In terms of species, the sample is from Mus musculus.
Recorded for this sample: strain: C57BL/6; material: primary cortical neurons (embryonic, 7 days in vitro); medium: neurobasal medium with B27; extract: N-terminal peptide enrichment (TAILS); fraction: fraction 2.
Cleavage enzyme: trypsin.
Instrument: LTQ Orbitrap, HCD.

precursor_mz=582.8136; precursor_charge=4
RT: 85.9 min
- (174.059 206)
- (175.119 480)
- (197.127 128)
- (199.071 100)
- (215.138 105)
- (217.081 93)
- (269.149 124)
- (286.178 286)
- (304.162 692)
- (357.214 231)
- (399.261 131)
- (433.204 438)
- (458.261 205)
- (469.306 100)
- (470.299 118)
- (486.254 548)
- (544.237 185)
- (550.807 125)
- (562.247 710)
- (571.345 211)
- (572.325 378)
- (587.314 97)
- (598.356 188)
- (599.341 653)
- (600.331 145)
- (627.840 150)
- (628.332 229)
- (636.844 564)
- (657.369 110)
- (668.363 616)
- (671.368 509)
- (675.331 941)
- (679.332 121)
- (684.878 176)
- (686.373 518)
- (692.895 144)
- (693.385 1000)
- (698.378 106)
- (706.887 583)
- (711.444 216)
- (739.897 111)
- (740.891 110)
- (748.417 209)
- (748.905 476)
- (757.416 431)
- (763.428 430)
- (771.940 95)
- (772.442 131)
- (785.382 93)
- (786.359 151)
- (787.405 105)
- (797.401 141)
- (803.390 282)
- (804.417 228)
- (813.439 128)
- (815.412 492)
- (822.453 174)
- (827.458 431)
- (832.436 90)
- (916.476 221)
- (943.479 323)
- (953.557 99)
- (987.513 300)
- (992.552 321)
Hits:
1. AEK(+28.03)ELSEQIEK(+28.03)ALQLEEER: 0.85
Mods: dimethylation on K3 and dimethylation on K11
Formula: C100H170N26O37
Calculated mass: 2327.2220 Da
Precursor error: +1.4 ppm
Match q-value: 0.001
Source protein: Ezrin (Ezr, P26040)
Residues: 361-379
Protein's organism: Mus musculus
Marked peaks: {"175.119": "y1", "304.162": "y2", "433.204": "y3", "562.247": "y4", "675.331": "y5", "803.390": "y6", "916.476": "y7", "987.513": "y8", "572.325": "y9++", "636.844": "y10++", "693.385": "y11++", "757.416": "y12++", "357.214": "b3", "486.254": "b4", "599.341": "b5", "686.373": "b6", "815.412": "b7", "943.479": "b8", "671.368": "b11++", "706.887": "b12++", "763.428": "b13++", "827.458": "b14++", "544.237": "y4-H2O", "785.382": "y6-H2O", "786.359": "y6-NH3", "627.840": "y10-H2O++", "628.332": "y10-NH3++", "684.878": "y11-NH3++", "748.417": "y12-H2O++", "748.905": "y12-NH3++", "668.363": "b6-H2O", "797.401": "b7-H2O", "698.378": "b12-NH3++", "458.261": "a4", "571.345": "a5", "199.071": "internal SE-H2O", "217.081": "internal SE", "286.178": "internal EK(+28.03)", "399.261": "internal K(+28.03)EL", "470.299": "internal IEK(+28.03)A"}